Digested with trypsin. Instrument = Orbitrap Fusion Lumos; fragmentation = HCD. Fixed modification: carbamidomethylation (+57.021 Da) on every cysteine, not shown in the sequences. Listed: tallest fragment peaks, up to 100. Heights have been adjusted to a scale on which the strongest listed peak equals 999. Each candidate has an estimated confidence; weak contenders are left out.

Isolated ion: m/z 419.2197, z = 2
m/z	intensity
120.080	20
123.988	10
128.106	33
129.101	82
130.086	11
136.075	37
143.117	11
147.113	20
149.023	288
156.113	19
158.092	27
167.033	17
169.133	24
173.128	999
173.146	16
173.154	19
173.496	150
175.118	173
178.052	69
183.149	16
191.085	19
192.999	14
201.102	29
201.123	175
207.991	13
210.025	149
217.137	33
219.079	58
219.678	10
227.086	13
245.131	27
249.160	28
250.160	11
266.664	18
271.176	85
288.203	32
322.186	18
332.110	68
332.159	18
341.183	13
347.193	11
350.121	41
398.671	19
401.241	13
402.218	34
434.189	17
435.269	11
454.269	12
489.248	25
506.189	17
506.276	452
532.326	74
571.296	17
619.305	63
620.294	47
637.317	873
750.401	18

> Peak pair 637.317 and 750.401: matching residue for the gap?
Observed 113.084, residue mass 113.084, matched to leucine or isoleucine (L/I).

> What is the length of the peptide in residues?
7 residues long.

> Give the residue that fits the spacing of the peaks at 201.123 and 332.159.
Subtraction gives 131.036, which matches the residue mass of methionine (M) (131.040).

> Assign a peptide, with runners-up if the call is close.
SLMSMIR
Est. probability: 0.99

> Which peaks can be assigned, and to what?
a2 173.13 | y5 637.32 | y4 506.28 | b2 201.12 | y1 175.12 | y2-NH3 271.18 | int(MSM-H2O) 332.11 | y5-H2O 619.31 | int(MS) 219.08 | y5-NH3 620.29 | int(MSM) 350.12 | y3-NH3 402.22 | y2 288.20 | y4-NH3(2+) 245.13 | y1-NH3 158.09 | y4-NH3 489.25 | int(MS-CO) 191.09 | y6 750.40 | b3 332.16